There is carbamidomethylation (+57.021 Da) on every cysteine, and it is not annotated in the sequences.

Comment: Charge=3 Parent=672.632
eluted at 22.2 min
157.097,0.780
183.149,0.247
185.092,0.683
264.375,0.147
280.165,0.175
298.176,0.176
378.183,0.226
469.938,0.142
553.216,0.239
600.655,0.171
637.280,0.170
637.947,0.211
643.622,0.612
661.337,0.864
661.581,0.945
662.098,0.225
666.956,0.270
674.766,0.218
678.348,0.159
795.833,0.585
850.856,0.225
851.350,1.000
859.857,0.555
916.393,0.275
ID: SPIQK(+114.04)NEGCNHMQCAK
Posterior probability: 90%
Not ruled out: nothing close
Chemical formula: C79H130N28O28S3
Calculated monoisotopic mass: 2014.8771 Da
Matched intensity: 67%
Bond coverage: 8 of 15
From protein: Ankyrin repeat and IBR domain-containing protein 1 (Ankib1, Q6ZPS6)
Species: Mus musculus
Fragment matches: 157.097: a2, 185.092: b2, 280.165: b3-H2O, 298.176: b3, 378.183: y3, 553.216: y9 2+, 637.280: y5, 643.622: y15 3+, 666.956: precursor-NH3 3+, 674.766: y11 2+, 795.833: y12 2+, 850.856: y13-H2O 2+, 851.350: y13-NH3 2+, 859.857: y13 2+, 916.393: y14 2+

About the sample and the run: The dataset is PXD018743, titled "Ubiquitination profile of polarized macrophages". The specimen is from Mus musculus. The sample: material: macrophages; treatment: vehicle (PBS); extract: K-ε-GG ubiquitin remnant peptide enrichment. Protein digestion was performed with trypsin. The instrument in this experiment was Q Exactive; ions were fragmented by HCD.